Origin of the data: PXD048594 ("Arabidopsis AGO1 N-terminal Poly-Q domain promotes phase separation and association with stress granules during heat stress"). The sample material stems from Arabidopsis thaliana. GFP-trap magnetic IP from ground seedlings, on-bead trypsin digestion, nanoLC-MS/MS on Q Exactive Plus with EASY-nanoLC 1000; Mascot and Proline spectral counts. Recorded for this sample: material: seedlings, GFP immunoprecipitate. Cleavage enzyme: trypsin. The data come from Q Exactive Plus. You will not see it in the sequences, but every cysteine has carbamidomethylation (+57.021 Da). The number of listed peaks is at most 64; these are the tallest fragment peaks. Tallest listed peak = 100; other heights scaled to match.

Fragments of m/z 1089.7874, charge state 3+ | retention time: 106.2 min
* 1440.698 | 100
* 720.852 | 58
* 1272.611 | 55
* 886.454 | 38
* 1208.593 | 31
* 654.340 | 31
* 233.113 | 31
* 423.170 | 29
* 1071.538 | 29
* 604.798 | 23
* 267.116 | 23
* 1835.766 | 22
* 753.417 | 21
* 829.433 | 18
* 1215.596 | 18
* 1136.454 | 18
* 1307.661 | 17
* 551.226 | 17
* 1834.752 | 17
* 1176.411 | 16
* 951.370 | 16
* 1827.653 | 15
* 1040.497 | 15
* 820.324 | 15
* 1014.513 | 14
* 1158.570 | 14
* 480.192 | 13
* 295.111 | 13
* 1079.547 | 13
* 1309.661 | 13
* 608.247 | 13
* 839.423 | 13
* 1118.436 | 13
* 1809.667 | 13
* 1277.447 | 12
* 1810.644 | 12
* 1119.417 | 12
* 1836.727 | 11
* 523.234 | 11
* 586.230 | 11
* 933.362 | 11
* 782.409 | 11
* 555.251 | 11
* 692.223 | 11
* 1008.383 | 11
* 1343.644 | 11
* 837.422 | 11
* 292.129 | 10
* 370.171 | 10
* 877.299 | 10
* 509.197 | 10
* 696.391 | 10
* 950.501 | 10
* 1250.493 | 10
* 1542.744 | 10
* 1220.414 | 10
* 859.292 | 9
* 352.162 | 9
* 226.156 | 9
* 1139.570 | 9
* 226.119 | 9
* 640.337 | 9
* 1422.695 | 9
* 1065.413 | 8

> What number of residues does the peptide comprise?
The peptide has 35 residues.

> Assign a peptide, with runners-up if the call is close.
  MYQGAGPDMGGAGGMDDDTPAGGSGGAGPKIEEVD | 0.99

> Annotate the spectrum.
y16 (1440.698); y16(2+) (720.852); y14 (1272.611); y8 (886.454); y2 (233.113); b3 (423.170); y11 (1071.538); a2 (267.116); y7 (829.433); y13 (1215.596); b12 (1136.454); b5 (551.226); b9 (951.370); b19 (1827.653); b8 (820.324); y10 (1014.513); y12 (1158.570); b4 (480.192); b2 (295.111); b6 (608.247); b12-18 (1118.436); b19-18 (1809.667); b19-17 (1810.644); b12-17 (1119.417); a5 (523.234); b9-18 (933.362); b10 (1008.383); y15 (1343.644); int. YQ (292.129); int. PAGGS (370.171); int. PKIEEV (696.391); b14 (1250.493); int. PK (226.156); int. AGP (226.119); y16-18 (1422.695); b11 (1065.413)

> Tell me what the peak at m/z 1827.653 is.
m/z 1827.653 is assigned as b19, that is, the first 19 residues (MYQGAGPDMGGAGGMDDDT), charge 1+.